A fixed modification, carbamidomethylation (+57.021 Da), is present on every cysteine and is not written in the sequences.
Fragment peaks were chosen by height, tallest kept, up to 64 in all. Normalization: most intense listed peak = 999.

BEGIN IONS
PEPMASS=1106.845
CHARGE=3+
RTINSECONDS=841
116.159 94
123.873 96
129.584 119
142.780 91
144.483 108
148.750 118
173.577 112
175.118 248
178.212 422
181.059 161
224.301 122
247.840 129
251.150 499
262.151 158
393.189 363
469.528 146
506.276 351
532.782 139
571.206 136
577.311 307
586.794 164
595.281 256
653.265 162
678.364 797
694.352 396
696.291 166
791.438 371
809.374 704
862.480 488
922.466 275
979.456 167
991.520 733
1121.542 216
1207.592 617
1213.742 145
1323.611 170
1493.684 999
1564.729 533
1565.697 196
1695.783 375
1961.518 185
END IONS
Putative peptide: LHSQEVDLGSAQGDGLM(ox)AGNDSEEALTALMSR
Chance of being right: 99%
Modified residues: oxidation on M17; Chemical formula: C134H220N40O54S2; Bond coverage: 17 of 31; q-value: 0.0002; Stretches of unproven order: L1-H2, S3-E5, G9-M17, G19-D21, S22-E23
Assigned peaks: y1 (175.118), y2 (262.151), y3 (393.189), y4 (506.276), y5 (577.311), y6 (678.364), y7 (791.438), y8 (862.480), y9 (991.520), y11 (1207.592), y14 (1493.684), y15 (1564.729), b2 (251.150), b5 (595.281), b6 (694.352), b7 (809.374), b8 (922.466)

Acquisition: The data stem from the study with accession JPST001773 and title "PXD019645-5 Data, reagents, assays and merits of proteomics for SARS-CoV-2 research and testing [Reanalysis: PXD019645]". Digestion enzyme: trypsin. For these measurements the instrument was Orbitrap Fusion Lumos.